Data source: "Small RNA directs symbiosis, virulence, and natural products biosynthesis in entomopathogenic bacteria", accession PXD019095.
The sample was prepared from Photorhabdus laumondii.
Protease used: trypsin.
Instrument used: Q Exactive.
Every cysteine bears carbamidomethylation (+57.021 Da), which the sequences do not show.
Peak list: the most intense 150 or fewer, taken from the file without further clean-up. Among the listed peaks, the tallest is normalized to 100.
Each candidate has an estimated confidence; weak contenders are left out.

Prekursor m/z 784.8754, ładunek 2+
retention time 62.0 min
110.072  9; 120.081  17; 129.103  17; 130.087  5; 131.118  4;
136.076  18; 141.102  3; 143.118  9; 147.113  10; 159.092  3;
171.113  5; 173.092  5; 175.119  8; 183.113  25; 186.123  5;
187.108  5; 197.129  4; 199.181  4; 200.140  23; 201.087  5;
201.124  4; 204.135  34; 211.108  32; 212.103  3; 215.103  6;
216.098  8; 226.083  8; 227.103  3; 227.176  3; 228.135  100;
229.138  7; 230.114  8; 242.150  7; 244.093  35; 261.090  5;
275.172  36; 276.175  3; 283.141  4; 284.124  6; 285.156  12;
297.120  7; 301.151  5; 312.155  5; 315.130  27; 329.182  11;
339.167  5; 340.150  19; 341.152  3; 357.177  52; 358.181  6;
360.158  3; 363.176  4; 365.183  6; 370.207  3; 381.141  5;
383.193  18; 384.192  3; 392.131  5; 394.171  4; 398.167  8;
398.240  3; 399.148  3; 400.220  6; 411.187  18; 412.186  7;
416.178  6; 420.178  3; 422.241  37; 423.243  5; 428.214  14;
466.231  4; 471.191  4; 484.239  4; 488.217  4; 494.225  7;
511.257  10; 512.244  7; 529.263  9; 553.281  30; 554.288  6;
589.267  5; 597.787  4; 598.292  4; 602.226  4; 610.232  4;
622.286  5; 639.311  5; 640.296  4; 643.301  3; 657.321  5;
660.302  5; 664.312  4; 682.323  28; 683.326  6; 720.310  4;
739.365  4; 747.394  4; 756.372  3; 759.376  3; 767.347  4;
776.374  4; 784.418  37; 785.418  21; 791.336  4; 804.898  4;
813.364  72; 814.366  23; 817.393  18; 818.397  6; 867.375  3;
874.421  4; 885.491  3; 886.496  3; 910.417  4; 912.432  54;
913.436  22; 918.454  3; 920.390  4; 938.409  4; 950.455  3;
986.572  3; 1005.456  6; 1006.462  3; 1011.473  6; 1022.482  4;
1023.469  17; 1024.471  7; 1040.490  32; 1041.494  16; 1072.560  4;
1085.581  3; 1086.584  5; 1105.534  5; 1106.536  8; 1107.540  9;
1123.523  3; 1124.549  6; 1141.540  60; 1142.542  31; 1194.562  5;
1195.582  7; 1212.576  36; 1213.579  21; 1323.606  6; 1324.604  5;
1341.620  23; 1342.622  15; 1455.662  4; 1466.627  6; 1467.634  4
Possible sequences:
- LNEATQVMEMFAGK	0.99
Mods: none
Formula: C67H109N17O22S2
Calculated mass: 1567.7375 Da
Explained intensity: 72%
Backbone bonds with an ion: 13 of 13
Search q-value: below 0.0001
Source protein: GMP synthase [glutamine-hydrolyzing] (guaA, Q7N3K4)
Location: 267-280
Fragment assignments:
120.08	immonium F
129.10	y1-H2O
130.09	y1-NH3
147.11	y1
173.09	int AT
186.12	y2-H2O
187.11	y2-NH3
200.14	a2
201.09	int EA
204.14	y2
211.11	b2-NH3
212.10	int TQ-H2O
216.10	int NE-CO
226.08	int NE-H2O
228.14	b2
229.14	b2 M+1
230.11	int TQ
244.09	int NE
261.09	int ME
275.17	y3
276.18	y3 M+1
283.14	int ATQ-H2O
297.12	int NEA-H2O
301.15	int ATQ
315.13	int NEA
329.18	a3
339.17	b3-H2O
340.15	b3-NH3
341.15	b3-NH3 M+1
357.18	b3
358.18	b3 M+1
360.16	int VME
392.13	int MEM
400.22	a4
411.19	b4-NH3
412.19	b4-NH3 M+1
416.18	int NEAT
422.24	y4
423.24	y4 M+1
428.21	b4
488.22	int QVME
511.26	b5-H2O
529.26	b5
553.28	y5
554.29	y5 M+1
597.79	y11-H2O++
598.29	y11-H2O++ M+1
639.31	b6-H2O
640.30	b6-NH3
657.32	b6
664.31	y6-H2O
682.32	y6
683.33	y6 M+1
739.37	b7-NH3
813.36	y7
814.37	y7 M+1
912.43	y8
913.44	y8 M+1
1022.48	y9-H2O
1023.47	y9-NH3
1024.47	y9-NH3 M+1
1040.49	y9
1041.49	y9 M+1
1123.52	y10-H2O
1141.54	y10
1142.54	y10 M+1
1194.56	y11-H2O
1212.58	y11
1213.58	y11 M+1
1323.61	y12-H2O
1324.60	y12-H2O M+1
1341.62	y12
1342.62	y12 M+1
1455.66	y13